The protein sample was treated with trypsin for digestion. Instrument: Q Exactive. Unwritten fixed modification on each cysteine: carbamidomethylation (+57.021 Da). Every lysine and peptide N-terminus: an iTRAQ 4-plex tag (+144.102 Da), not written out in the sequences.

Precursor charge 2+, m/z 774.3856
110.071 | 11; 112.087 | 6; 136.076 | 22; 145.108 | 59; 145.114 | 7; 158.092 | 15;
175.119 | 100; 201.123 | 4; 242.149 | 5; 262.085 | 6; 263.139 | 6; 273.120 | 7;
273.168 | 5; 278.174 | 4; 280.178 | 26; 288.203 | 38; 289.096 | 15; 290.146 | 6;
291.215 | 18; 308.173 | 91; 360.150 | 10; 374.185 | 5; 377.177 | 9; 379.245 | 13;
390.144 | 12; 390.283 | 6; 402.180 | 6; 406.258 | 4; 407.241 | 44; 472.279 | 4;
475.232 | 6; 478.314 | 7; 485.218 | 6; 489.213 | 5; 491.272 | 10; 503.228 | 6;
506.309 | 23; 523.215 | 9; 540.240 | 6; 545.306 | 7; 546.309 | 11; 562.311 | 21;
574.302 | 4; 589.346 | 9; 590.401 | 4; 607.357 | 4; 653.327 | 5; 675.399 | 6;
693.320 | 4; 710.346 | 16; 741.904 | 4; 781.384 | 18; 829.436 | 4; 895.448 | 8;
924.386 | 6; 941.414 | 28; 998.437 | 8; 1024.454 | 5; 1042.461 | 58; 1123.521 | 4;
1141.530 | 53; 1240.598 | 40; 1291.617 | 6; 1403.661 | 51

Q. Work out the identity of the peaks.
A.
y1: 175.119
b1: 308.173
intact tag: 145.108
y9: 1042.461
y10: 1141.530
b2: 407.241
y11: 1240.598
y8: 941.414
a1: 280.178
b3: 506.309
Y immonium: 136.076
y7: 781.384
y6: 710.346
internal CAG: 289.096
y1-NH3: 158.092
a2: 379.245
internal TCAG: 390.144
y3-NH3: 360.150
b4-H2O: 589.346
y4-NH3: 523.215
y3: 377.177
b7: 895.448
y2-NH3: 273.120
a3: 478.314
y4: 540.240
y2: 290.146
internal CAGL: 402.180
R-NH3 immonium: 112.087
internal TC: 262.085
y8-NH3: 924.386
y9-H2O: 1024.454
internal AGL: 242.149
y5: 653.327
b4: 607.357
y10-H2O: 1123.521
y6-NH3: 693.320
internal VT: 201.123

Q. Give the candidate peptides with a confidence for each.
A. YVVTCAGLYSDR
Chance of being right: 99%
Other contenders: none close

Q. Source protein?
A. L-2-hydroxyglutarate dehydrogenase, mitochondrial (L2hgdh, Q91YP0), residues 255 to 266.